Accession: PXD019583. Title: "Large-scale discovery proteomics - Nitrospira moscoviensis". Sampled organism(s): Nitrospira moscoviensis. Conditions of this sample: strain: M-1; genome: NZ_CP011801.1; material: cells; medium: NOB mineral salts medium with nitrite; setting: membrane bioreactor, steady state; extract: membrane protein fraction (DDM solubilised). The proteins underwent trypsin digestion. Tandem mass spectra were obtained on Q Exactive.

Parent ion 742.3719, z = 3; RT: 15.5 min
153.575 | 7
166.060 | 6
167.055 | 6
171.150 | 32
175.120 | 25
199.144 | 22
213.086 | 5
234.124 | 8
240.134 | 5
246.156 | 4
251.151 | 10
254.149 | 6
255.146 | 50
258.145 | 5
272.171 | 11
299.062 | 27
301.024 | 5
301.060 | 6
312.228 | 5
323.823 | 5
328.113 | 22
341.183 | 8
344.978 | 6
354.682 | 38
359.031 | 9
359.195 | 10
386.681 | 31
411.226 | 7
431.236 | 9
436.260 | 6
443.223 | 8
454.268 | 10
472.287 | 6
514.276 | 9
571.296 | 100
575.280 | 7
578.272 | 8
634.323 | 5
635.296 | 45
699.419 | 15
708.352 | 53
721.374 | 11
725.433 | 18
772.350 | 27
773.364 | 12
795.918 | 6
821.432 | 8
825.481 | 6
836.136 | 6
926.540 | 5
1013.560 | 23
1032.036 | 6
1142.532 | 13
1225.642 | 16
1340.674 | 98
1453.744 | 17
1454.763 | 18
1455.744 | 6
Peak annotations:
mz,ion
171.15,a2
175.12,y1
199.14,b2
213.09,int. PD
246.16,y2
251.15,int. IH
312.23,b3
328.11,int. PDD
354.68,y7-CH4SO^2
386.68,y7^2
411.23,y8-CH4SO^2
431.24,y4
443.22,y8^2
514.28,y5-CH4SO
571.30,y6-CH4SO
578.27,y5
635.30,y6
708.35,y7-CH4SO
772.35,y7
795.92,b14^2
825.48,b7
926.54,b8
1013.56,b9
1225.64,b11
1340.67,b12
1453.74,b13
ID: VVLVREETSPDDIHGM(+15.99)NAAR
Assignment confidence: 99%
Mods: oxidation on M16; Chemical formula: C92H153N29O33S; Calculated mass: 2224.0906 Da; Precursor mass error: +1.5 ppm; Share of listed intensity explained: 66%; Protein match: Pyruvate, phosphate dikinase (ppdK, A0A0K2GF53); Position in protein: 428-447; Precursor neutral mass: 2224.094 Da; Order taken from the database: V4-E7, P10-D11, N17-A18